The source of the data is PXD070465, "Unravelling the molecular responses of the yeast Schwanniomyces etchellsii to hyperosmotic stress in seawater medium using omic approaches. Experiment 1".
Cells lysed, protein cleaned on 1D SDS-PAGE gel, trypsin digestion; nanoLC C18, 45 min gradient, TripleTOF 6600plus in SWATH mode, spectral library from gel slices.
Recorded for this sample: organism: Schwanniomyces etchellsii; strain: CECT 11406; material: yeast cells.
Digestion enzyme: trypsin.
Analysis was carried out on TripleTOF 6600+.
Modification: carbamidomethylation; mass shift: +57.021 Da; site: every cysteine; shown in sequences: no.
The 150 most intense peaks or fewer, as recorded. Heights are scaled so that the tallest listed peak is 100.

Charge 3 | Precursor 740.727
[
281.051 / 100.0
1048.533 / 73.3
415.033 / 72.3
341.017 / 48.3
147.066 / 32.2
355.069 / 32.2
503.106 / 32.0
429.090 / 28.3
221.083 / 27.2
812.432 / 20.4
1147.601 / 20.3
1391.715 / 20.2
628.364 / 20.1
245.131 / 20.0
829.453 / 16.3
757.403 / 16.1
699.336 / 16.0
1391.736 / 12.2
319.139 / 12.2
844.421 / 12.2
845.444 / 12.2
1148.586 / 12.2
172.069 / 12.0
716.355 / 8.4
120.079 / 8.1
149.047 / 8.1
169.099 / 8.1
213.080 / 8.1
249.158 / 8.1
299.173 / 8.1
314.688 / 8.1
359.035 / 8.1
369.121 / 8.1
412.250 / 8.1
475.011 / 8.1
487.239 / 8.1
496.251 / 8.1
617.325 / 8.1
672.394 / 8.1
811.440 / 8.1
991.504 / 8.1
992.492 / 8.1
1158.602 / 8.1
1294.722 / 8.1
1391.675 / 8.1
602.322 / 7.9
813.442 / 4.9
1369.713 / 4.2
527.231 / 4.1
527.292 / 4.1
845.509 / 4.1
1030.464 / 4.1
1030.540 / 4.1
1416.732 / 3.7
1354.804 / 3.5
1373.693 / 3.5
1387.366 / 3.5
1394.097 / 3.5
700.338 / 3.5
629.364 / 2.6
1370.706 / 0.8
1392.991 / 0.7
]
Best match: NGFVNLALPFVGFSEPISSPK
Conf.: fairly high, 90%
Share of listed intensity explained: 32%
Bonds covered: 8 of 20
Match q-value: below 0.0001
Precursor neutral mass: 2219.159 Da
Interpreted peaks:
1048.533	y10
812.432	b8-NH3
1147.601	y11
1391.715	y13
628.364	y6
829.453	b8
757.403	y7
699.336	b7-NH3
319.139	b3
172.069	b2
120.079	Imm-F
299.173	int NLA
314.688	y6++
496.251	y9++
811.440	b8-H2O
991.504	y9
813.442	b8-NH3 M+1
1030.540	y10-H2O
1373.693	y13-H2O
700.338	b7-NH3 M+1
629.364	y6 M+1